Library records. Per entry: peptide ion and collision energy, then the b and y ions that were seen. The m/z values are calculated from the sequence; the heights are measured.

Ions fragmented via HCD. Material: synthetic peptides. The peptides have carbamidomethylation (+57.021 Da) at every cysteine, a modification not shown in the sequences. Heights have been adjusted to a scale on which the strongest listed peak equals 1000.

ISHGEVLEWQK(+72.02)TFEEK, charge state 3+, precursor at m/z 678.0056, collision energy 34
147.113 ... 310 = y1
201.123 ... 130 = b2
203.103 ... 25 = y3^2
276.155 ... 360 = y2
312.161 ... 127 = b6^2
338.182 ... 114 = b3
395.204 ... 105 = b4
405.198 ... 164 = y3
427.219 ... 37 = y6^2
491.248 ... 33 = y7^2
524.246 ... 470 = b5
552.266 ... 457 = y4
584.288 ... 61 = y8^2
590.293 ... 50 = b10^2
623.315 ... 845 = b6
653.314 ... 661 = y5
736.399 ... 628 = b7
853.430 ... 1000 = y6
865.441 ... 943 = b8
981.489 ... 309 = y7
1051.521 ... 130 = b9
1167.568 ... 254 = y8
1179.579 ... 118 = b10
1296.611 ... 68 = y9

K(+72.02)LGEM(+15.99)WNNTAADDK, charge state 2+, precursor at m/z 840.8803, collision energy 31
147.113 ... 341 = y1
262.140 ... 1000 = y2
314.207 ... 878 = b2
371.229 ... 486 = b3
377.167 ... 485 = y3
448.204 ... 593 = y4
500.271 ... 224 = b4
517.731 ... 22 = y9^2
519.241 ... 505 = y5
581.763 ... 20 = b9^2
591.248 ... 118 = y10^2
620.289 ... 342 = y6
647.307 ... 85 = b5
684.280 ... 30 = y12^2
710.314 ... 23 = b12^2
734.332 ... 312 = y7
740.822 ... 48 = y13^2
833.386 ... 170 = b6
848.374 ... 425 = y8
947.429 ... 53 = b7
1034.454 ... 429 = y9
1061.472 ... 10 = b8
1181.489 ... 226 = y10
1310.532 ... 30 = y11
1367.553 ... 579 = y12
1419.621 ... 8 = b12
1480.637 ... 92 = y13

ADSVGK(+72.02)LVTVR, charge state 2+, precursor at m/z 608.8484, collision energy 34
175.119 ... 114 = y1
187.071 ... 124 = b2
274.103 ... 161 = b3
274.187 ... 35 = y2
373.172 ... 14 = b4
375.235 ... 183 = y3
394.255 ... 11 = y6^2
422.766 ... 9 = y7^2
430.193 ... 6 = b5
472.300 ... 6 = y8^2
474.303 ... 185 = y4
587.388 ... 306 = y5
630.309 ... 12 = b6
743.393 ... 8 = b7
787.504 ... 142 = y6
842.462 ... 5 = b8
844.525 ... 1000 = y7
943.509 ... 4 = b9
943.594 ... 111 = y8
1030.625 ... 103 = y9
1145.652 ... 13 = y10

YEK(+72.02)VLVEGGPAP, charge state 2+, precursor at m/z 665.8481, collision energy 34
116.071 ... 1000 = y1
187.108 ... 177 = y2
284.160 ... 172 = y3
293.113 ... 73 = b2
341.182 ... 29 = y4
398.203 ... 27 = y5
402.729 ... 59 = b6^2
467.250 ... 85 = b7^2
493.229 ... 690 = b3
495.761 ... 41 = b8^2
527.246 ... 65 = y6
592.298 ... 377 = b4
705.382 ... 368 = b5
804.450 ... 222 = b6
933.493 ... 37 = b7
1047.536 ... 151 = b9

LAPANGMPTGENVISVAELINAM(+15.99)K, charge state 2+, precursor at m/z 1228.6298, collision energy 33
147.113 ... 214 = y1
185.128 ... 116 = b2
282.181 ... 243 = b3
294.148 ... 568 = y2
353.218 ... 105 = b4
365.185 ... 518 = y3
467.261 ... 69 = b5
479.228 ... 1000 = y4
524.283 ... 171 = b6
592.312 ... 570 = y5
655.323 ... 313 = b7
705.396 ... 379 = y6
834.439 ... 309 = y7
901.472 ... 209 = y17^2
905.476 ... 786 = y8
1004.544 ... 243 = y9
1091.577 ... 877 = y10
1136.569 ... 137 = y22^2
1204.661 ... 553 = y11
1252.599 ... 119 = b13
1303.729 ... 131 = y12
1417.772 ... 202 = y13
1603.836 ... 157 = y15
1704.884 ... 75 = y16
1801.936 ... 791 = y17

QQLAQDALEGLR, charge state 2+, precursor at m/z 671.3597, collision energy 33
175.119 ... 504 = y1
257.124 ... 231 = b2
288.203 ... 91 = y2
345.224 ... 333 = y3
370.208 ... 91 = b3
474.267 ... 188 = y4
587.351 ... 192 = y5
658.388 ... 551 = y6
773.415 ... 712 = y7
901.474 ... 630 = y8
972.511 ... 1000 = y9
1085.595 ... 951 = y10

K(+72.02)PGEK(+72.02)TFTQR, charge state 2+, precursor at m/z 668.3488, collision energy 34
175.119 ... 107 = y1
298.176 ... 94 = b2
303.178 ... 55 = y2
355.198 ... 76 = b3
404.225 ... 79 = y3
426.732 ... 7 = y6^2
484.240 ... 130 = b4
519.764 ... 7 = y8^2
551.294 ... 106 = y4
568.291 ... 1000 = y9^2
652.341 ... 240 = y5
684.356 ... 35 = b5
852.457 ... 229 = y6
981.500 ... 116 = y7
1038.521 ... 636 = y8
1135.574 ... 561 = y9

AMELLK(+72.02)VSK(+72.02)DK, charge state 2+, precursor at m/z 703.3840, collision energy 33
147.113 ... 225 = y1
203.085 ... 642 = b2
262.140 ... 224 = y2
332.127 ... 664 = b3
424.740 ... 34 = y6^2
445.212 ... 251 = b4
462.256 ... 286 = y3
481.282 ... 45 = y7^2
549.288 ... 843 = y4
558.296 ... 51 = b5
648.356 ... 745 = y5
758.412 ... 49 = b6
848.472 ... 1000 = y6
961.556 ... 738 = y7
1074.641 ... 341 = y8
1203.683 ... 293 = y9

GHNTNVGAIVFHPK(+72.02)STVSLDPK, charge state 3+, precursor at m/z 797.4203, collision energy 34
147.113 ... 139 = y1
155.069 ... 57 = b3^2
195.088 ... 495 = b2
244.166 ... 1000 = y2
309.131 ... 121 = b3
359.193 ... 27 = y3
410.178 ... 52 = b4
432.720 ... 11 = b9^2
524.221 ... 48 = b5
559.309 ... 22 = y5
572.316 ... 33 = y10^2
623.290 ... 75 = b6
640.846 ... 17 = y11^2
680.311 ... 21 = b7
714.380 ... 11 = y12^2
751.348 ... 95 = b8
846.457 ... 30 = y8
864.432 ... 105 = b9
884.486 ... 34 = y16^2
916.476 ... 16 = b17^2
963.501 ... 47 = b10
991.041 ... 17 = y18^2
1041.565 ... 58 = y19^2
1098.587 ... 19 = y20^2
1110.569 ... 37 = b11
1143.626 ... 149 = y10
1247.628 ... 26 = b12
1280.684 ... 41 = y11
1427.753 ... 36 = y12
1526.821 ... 52 = y13
1767.964 ... 13 = y16